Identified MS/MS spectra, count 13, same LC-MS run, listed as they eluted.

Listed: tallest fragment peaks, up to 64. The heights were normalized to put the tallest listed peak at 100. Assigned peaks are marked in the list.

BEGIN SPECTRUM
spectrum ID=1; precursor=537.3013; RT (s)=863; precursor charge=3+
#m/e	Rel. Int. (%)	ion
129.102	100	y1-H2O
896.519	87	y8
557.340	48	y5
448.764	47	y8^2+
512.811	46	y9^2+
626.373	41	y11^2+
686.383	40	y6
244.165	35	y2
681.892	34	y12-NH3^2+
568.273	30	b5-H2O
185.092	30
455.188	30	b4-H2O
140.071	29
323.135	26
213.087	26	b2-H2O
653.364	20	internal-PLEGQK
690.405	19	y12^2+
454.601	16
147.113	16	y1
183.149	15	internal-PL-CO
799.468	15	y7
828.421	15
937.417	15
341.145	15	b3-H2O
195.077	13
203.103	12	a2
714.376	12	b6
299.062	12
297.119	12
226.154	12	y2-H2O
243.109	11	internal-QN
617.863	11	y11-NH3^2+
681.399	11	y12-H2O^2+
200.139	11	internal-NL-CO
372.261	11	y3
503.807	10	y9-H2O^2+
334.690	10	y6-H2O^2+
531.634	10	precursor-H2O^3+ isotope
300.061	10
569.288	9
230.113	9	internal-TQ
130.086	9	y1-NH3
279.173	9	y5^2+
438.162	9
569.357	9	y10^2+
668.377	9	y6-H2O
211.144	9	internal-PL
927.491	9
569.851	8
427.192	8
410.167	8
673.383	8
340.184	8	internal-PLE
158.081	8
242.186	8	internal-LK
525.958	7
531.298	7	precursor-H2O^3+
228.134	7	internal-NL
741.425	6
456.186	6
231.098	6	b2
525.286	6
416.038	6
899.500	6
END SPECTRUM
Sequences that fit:
  ETQNLKPLEGQKPK, firm, 99%
Calculated monoisotopic mass: 1608.8835 Da
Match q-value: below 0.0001
Species: Nezara viridula
Measured neutral mass: 1608.882 Da

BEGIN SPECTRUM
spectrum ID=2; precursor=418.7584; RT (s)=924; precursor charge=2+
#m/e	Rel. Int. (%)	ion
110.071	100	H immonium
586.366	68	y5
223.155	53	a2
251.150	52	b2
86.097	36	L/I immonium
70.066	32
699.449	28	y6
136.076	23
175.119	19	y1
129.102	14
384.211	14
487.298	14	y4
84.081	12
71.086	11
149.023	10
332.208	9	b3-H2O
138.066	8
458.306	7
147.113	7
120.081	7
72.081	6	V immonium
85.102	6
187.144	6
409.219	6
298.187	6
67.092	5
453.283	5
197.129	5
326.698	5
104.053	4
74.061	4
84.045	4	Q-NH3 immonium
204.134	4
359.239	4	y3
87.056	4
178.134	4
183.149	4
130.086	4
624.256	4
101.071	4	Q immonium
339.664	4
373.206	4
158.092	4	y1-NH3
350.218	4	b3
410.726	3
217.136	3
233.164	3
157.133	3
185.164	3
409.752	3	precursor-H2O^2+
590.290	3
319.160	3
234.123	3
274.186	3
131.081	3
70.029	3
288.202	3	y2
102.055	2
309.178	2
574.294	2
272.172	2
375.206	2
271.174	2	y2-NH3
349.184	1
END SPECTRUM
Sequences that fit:
  HLVQALR, firm, 98%
Calculated monoisotopic mass: 835.5028 Da
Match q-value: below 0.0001
Measured neutral mass: 835.502 Da

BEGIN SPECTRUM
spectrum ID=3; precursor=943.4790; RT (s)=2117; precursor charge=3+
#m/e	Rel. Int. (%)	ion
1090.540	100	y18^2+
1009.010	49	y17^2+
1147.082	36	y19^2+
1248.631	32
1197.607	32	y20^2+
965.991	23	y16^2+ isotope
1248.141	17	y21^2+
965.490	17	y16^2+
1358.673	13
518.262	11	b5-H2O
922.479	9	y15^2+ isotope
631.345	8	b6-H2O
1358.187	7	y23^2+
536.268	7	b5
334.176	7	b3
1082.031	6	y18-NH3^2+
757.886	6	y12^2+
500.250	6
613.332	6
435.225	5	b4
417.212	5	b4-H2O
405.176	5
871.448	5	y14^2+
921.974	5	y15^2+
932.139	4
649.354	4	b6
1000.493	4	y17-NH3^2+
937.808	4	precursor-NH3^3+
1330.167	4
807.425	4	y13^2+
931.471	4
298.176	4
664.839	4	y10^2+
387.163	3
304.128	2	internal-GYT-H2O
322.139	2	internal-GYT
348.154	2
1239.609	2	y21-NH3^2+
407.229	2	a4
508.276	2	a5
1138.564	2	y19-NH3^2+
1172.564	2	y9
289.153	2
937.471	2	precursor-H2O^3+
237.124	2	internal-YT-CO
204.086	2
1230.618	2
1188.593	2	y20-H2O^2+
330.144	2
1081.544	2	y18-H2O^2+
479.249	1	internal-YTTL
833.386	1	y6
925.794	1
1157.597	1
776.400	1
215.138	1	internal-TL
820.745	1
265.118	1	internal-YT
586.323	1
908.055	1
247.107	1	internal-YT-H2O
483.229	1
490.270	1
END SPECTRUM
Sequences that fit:
  IGYTTLYSSTQVSVRPLEHTQYER, firm, 99%
Calculated monoisotopic mass: 2827.4141 Da
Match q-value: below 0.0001
Species: Nezara viridula
Measured neutral mass: 2827.415 Da

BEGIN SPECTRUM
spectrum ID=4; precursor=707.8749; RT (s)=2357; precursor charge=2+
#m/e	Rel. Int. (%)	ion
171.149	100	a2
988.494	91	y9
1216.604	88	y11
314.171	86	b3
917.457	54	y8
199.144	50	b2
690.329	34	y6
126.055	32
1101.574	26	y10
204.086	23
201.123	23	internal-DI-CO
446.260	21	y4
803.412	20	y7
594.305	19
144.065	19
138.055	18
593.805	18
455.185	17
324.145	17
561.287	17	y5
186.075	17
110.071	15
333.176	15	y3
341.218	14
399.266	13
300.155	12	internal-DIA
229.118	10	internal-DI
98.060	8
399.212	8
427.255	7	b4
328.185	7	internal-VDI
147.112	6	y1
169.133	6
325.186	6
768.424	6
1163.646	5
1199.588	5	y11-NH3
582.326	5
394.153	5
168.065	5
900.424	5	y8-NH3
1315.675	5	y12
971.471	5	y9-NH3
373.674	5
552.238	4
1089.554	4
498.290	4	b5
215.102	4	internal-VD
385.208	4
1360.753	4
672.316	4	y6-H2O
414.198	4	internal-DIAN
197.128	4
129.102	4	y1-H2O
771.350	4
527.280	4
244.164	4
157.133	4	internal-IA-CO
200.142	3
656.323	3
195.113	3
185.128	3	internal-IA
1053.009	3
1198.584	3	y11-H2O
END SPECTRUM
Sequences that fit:
  VVDIANIEDLGEK, firm, 99%
Calculated monoisotopic mass: 1413.7351 Da
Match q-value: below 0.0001
Species: Nezara viridula
Measured neutral mass: 1413.735 Da

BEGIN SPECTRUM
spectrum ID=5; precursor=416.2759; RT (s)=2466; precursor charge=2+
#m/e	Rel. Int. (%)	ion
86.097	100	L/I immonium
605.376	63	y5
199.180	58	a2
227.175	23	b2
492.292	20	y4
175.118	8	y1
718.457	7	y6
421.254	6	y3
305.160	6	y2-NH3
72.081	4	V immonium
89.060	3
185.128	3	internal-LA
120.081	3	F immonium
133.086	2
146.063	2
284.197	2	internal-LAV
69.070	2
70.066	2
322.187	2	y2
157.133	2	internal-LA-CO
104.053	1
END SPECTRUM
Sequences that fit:
  IILAVFR, firm, 99%
Calculated monoisotopic mass: 830.5378 Da
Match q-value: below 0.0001
Species: Nezara viridula
Measured neutral mass: 830.537 Da

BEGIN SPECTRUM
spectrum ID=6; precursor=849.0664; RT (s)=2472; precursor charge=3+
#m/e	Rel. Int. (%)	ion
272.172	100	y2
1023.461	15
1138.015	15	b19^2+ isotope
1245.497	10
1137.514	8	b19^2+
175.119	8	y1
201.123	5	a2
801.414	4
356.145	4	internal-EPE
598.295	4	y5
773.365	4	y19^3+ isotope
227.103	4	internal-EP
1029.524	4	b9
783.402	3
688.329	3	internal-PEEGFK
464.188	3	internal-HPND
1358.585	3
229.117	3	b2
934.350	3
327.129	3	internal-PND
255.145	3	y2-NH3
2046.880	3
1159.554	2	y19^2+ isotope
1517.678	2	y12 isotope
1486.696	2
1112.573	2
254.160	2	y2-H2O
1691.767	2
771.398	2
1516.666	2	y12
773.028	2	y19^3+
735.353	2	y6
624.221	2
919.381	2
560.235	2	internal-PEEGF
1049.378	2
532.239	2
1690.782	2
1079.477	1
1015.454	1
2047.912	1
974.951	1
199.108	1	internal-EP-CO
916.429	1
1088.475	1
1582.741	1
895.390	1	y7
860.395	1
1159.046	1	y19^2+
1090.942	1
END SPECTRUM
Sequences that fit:
  VEPEEGFKLPVDFYC(cam)HPNDPR, good, 90%
Calculated monoisotopic mass: 2544.1744 Da
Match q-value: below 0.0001
Species: Nezara viridula
Measured neutral mass: 2544.177 Da

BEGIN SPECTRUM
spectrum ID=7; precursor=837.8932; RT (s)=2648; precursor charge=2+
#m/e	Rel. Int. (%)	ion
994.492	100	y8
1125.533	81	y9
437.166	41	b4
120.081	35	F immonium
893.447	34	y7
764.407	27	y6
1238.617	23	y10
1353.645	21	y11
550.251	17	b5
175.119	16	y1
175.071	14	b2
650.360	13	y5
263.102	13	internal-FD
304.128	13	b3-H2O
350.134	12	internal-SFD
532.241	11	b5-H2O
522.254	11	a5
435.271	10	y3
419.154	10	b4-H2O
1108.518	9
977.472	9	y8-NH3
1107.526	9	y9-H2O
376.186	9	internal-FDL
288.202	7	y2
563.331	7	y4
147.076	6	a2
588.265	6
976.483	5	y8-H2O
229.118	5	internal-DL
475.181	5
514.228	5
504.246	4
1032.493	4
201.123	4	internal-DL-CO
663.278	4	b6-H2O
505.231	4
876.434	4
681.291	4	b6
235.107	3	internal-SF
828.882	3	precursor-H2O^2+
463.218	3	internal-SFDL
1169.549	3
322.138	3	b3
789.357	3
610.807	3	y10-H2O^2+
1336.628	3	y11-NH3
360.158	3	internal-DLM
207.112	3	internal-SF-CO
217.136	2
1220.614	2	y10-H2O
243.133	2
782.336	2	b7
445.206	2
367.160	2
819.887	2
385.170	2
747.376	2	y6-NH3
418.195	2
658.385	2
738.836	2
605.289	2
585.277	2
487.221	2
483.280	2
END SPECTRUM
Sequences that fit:
  SSFDLMTENSQFLR, firm, 99%
Calculated monoisotopic mass: 1673.7719 Da
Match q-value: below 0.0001
Species: Nezara viridula
Measured neutral mass: 1673.772 Da

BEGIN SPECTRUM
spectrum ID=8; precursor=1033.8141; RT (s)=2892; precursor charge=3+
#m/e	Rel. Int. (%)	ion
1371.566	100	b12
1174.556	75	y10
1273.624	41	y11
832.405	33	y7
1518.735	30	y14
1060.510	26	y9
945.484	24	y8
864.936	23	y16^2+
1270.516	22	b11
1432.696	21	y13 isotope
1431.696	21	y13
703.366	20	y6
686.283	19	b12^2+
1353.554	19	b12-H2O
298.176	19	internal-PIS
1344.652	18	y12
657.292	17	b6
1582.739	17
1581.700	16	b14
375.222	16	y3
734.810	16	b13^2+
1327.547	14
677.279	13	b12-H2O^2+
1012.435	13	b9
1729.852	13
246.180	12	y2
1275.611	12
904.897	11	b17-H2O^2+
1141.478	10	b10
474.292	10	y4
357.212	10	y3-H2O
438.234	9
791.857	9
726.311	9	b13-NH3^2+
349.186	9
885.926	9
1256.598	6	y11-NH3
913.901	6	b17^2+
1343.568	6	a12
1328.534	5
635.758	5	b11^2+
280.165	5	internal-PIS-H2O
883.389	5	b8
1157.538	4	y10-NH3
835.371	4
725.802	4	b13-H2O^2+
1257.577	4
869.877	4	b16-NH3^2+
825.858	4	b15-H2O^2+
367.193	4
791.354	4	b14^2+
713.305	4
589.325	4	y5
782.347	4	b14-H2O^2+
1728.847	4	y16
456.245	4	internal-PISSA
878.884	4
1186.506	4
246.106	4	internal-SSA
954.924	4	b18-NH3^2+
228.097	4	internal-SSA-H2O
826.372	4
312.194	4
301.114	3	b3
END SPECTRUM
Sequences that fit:
  ANDAERPEEEETPISSAVNDIENDVEVK, firm, 99%
Calculated monoisotopic mass: 3098.4164 Da
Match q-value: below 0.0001
Species: Nezara viridula
Measured neutral mass: 3098.420 Da

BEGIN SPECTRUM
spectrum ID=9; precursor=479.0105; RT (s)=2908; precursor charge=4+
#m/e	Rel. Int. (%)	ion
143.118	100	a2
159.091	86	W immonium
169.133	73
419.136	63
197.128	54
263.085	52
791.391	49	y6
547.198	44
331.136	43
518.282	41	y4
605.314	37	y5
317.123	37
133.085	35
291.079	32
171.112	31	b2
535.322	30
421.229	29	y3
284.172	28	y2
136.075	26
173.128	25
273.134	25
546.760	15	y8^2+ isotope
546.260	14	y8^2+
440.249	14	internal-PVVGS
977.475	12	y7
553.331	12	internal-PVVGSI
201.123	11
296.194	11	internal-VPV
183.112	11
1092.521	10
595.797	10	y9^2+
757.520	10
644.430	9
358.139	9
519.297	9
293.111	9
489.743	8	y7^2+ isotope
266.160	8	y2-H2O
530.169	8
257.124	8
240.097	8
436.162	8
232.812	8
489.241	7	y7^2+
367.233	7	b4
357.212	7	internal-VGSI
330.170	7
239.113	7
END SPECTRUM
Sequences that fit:
  AVPVVGSIVNWWSPHHK, firm, 99%
Calculated monoisotopic mass: 1912.0108 Da
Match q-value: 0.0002
Species: Nezara viridula
Measured neutral mass: 1912.013 Da

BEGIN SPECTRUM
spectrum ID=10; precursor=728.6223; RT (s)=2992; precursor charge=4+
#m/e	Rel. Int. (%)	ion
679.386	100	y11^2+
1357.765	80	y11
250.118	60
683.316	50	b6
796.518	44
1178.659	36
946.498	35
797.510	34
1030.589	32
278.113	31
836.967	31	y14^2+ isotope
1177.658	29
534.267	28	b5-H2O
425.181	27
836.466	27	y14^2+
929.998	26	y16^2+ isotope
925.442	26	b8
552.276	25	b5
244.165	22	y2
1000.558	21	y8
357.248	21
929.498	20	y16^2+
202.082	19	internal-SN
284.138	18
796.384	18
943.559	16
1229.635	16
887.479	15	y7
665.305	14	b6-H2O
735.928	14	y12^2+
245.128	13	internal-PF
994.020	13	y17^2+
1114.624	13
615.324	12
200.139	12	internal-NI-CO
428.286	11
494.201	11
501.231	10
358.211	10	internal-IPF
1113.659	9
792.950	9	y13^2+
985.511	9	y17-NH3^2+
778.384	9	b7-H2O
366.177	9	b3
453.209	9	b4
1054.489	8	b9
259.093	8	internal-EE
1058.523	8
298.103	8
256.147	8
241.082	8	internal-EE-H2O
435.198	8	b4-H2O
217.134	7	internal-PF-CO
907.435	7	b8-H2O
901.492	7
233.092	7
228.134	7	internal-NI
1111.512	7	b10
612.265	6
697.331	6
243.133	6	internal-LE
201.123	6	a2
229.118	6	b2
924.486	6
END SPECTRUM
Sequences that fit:
  EVHSVMLEEGESNIPFILC(cam)NLQKPK, firm, 99%
Calculated monoisotopic mass: 2910.4620 Da
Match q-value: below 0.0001
Species: Nezara viridula
Measured neutral mass: 2910.460 Da

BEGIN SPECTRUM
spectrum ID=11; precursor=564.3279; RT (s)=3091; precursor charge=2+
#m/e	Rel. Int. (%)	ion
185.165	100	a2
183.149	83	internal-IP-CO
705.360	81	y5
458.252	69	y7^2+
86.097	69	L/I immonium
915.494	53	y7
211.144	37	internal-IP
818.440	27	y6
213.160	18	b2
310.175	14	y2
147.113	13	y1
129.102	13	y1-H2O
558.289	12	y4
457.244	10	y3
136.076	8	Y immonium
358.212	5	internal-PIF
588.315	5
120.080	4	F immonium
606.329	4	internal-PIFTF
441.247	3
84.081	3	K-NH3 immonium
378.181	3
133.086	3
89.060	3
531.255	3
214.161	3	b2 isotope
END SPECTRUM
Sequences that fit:
  VIPIFTFYK, firm, 99%
Calculated monoisotopic mass: 1126.6427 Da
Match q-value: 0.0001
Species: Nezara viridula
Measured neutral mass: 1126.641 Da

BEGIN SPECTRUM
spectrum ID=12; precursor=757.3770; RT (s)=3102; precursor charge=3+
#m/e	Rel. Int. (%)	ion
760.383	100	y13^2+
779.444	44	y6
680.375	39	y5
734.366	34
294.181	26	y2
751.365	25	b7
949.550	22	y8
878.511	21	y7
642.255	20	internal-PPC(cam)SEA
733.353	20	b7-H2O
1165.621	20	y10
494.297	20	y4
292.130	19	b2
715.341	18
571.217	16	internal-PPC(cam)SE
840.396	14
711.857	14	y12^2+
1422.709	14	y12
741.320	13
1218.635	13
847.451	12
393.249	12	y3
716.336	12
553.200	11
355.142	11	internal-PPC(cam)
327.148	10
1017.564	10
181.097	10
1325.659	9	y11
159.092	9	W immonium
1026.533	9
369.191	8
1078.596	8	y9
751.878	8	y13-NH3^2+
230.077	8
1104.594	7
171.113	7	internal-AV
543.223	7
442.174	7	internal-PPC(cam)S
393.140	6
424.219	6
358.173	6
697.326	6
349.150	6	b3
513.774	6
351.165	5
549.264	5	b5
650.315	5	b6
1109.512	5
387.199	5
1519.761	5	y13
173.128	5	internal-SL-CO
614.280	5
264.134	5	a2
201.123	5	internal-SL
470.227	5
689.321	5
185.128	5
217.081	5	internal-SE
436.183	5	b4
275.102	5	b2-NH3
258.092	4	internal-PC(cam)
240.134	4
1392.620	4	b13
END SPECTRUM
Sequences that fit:
  YQGSLTTPPC(cam)SEAVVWTVFK, firm, 99%
Calculated monoisotopic mass: 2269.1089 Da
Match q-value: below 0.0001
Species: Nezara viridula
Measured neutral mass: 2269.109 Da

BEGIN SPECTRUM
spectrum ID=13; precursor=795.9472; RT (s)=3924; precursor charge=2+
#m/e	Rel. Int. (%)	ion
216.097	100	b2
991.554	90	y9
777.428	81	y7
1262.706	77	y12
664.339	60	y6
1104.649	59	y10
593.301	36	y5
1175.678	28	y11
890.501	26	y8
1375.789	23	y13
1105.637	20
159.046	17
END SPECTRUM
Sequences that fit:
  SQLSALTLLAGVFDR, firm, 99%
Calculated monoisotopic mass: 1589.8777 Da
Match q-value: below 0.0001
Species: Nezara viridula
Measured neutral mass: 1589.880 Da

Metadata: Taxon: Nezara viridula. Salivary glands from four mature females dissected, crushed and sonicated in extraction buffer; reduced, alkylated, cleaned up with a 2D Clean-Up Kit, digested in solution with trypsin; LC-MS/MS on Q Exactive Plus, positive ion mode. The sample: material: salivary glands; sex and stage: mature female; extract: soluble protein extract, trypsin digest. The protease here was trypsin. The measurements were made on Q Exactive Plus.